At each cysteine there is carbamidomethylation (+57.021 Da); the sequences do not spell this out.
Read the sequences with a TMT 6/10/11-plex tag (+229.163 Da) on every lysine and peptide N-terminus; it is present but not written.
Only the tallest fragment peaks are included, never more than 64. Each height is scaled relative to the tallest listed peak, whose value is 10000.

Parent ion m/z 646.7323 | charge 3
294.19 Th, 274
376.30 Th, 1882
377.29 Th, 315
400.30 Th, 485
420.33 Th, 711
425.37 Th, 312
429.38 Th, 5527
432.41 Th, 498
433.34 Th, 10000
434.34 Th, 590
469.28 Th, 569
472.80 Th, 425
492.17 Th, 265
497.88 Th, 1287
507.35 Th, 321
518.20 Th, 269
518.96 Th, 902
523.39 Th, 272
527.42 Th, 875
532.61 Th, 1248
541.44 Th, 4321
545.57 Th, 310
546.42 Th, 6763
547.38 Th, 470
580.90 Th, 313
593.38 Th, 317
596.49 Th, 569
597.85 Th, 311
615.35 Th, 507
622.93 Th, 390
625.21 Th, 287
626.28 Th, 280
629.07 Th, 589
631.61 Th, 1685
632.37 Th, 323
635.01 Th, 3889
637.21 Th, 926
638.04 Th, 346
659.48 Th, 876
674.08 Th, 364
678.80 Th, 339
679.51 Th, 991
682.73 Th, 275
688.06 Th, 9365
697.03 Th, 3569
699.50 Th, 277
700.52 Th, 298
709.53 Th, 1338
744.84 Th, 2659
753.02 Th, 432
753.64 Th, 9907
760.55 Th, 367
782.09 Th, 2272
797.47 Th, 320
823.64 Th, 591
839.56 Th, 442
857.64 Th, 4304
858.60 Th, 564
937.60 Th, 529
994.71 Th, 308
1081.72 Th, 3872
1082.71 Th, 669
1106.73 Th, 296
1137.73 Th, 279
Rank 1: VAPVINNGSPTILGK, very strong, 99%
Mass error: +1.8 ppm
Backbone bonds with an ion: 12 of 14
Protein match: Metastasis-associated protein MTA1 (MTA1, Q13330)
Protein positions: 568-582
Order not shown by the fragments: V1-A2, P3-V4
Fragment assignments:
- 376.30: y(1)
- 377.29: y(1) 13C
- 400.30: b(2)
- 429.38: y(6)²⁺
- 433.34: y(2)
- 434.34: y(2) 13C
- 472.80: y(7)²⁺
- 497.88: b(8)²⁺
- 532.61: b(9)-H2O²⁺
- 541.44: b(9)²⁺
- 546.42: y(3)
- 547.38: y(3) 13C
- 580.90: b(10)-H2O²⁺
- 596.49: b(4)
- 615.35: y(10)²⁺
- 631.61: b(11)-H2O²⁺
- 659.48: y(4)
- 688.06: b(12)-H2O²⁺
- 697.03: b(12)²⁺
- 709.53: b(5)
- 753.64: b(13)²⁺
- 760.55: y(5)
- 782.09: b(14)²⁺
- 823.64: b(6)
- 839.56: y(6)-H2O
- 857.64: y(6)
- 858.60: y(6) 13C
- 937.60: b(7)
- 994.71: b(8)
- 1081.72: b(9)
- 1082.71: b(9) 13C

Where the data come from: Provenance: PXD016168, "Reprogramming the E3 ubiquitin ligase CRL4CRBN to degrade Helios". The sample material stems from Homo sapiens. Conditions of this sample: run type: fraction series; strain: Jurkat; material: cells; health: T-cell acute lymphoblastic leukemia cell line; time: 4 hours; tmt channels: vehicle (DMSO) x3, ALV1 1 µM, ALV2 1 µM; fraction: 19. Proteolysis was carried out with trypsin. Acquisition: CID on Orbitrap Fusion Lumos. The fragment scans are low resolution (about ±0.5 m/z).